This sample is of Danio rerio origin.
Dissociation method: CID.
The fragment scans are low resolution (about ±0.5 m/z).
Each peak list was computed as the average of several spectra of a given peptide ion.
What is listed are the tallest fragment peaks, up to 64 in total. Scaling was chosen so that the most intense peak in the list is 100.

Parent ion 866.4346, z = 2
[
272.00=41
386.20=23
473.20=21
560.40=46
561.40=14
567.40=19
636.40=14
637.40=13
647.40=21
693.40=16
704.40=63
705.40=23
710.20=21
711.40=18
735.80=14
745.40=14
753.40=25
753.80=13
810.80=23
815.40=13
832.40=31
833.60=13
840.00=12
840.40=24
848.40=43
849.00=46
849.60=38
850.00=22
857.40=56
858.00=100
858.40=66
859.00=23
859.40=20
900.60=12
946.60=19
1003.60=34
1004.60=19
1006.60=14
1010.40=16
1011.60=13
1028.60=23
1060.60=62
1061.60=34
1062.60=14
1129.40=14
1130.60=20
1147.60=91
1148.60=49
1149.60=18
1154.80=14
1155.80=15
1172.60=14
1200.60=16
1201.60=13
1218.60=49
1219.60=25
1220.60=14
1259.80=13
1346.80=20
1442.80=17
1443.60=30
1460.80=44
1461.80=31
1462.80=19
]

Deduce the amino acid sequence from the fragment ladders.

The precursor ion (m/z 866.4346, charge 2+) has a neutral mass of 1730.855 Da.

Start at 19.018 (water plus a proton) and follow the y series from the C-terminus:
y2 272.00: +252.98 = possibly P + R
y3 386.20: +114.20 = N
y4 473.20: +87.00 = S
y5 560.40: +87.20 = S
y6 647.40: +87.00 = S
y7 704.40: +57.00 = G
y8 832.40: +128.00 = K/Q
y9 946.60: +114.20 = N
y10 1003.60: +57.00 = G
y11 1060.60: +57.00 = G
y12 1147.60: +87.00 = S
y13 1218.60: +71.00 = A
Subtract the last y ion from the whole peptide (MH+): 513.26 = a gap (residues unknown)

For the b series, read from the N-terminus and start from a proton (1.007):
b? 900.60: +899.59 = a gap (residues unknown)
b? 1028.60: +128.00 = K/Q
b? 1172.60: +144.00 = possibly G + S
b? 1259.80: +87.20 = S
b? 1346.80: +87.00 = S
b? 1460.80: +114.00 = N
The gap from the last b ion to the whole peptide (MH+, less water) is 253.05, which corresponds to possibly P + R

Together the steps give [513.26 Da]ASGGN(K/Q)GSSSN[252.98 Da], with each open stretch written as its mass.

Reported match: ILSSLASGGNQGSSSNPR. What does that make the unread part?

513.26 Da is ILSSL, whose residues add up to 513.316.
252.98 Da is PR, whose residues add up to 253.154.
The peptide's calculated mass is 1730.855 Da.

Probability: 99%
Interpreted peaks:
| m/z | ion |
|---|---|
| 272.00 | y2 |
| 386.20 | y3 |
| 473.20 | y4 |
| 560.40 | y5 |
| 647.40 | y6 |
| 704.40 | y7 |
| 832.40 | y8 |
| 946.60 | y9 |
| 1003.60 | y10 |
| 1060.60 | y11 |
| 1147.60 | y12 |
| 1218.60 | y13 |
| 710.20 | y15++ |
| 753.40 | y16++ |
| 900.60 | b10 |
| 1028.60 | b11 |
| 1172.60 | b13 |
| 1259.80 | b14 |
| 1346.80 | b15 |
| 1460.80 | b16 |
| 815.40 | y8-NH3 |
| 1130.60 | y12-NH3 |
| 1200.60 | y13-H2O |
| 567.40 | b6-H2O |
| 1442.80 | b16-H2O |
| 857.40 | prec-H2O++ |
| 858.40 | prec-NH3++ |
| 561.40 | y5 isotope |
| 705.40 | y7 isotope |
| 833.60 | y8 isotope |
| 1004.60 | y10 isotope |
| 1061.60 | y11 isotope |
| 1148.60 | y12 isotope |
| 1201.60 | y13-H2O isotope |
| 1219.60 | y13 isotope |
| 1461.80 | b16 isotope |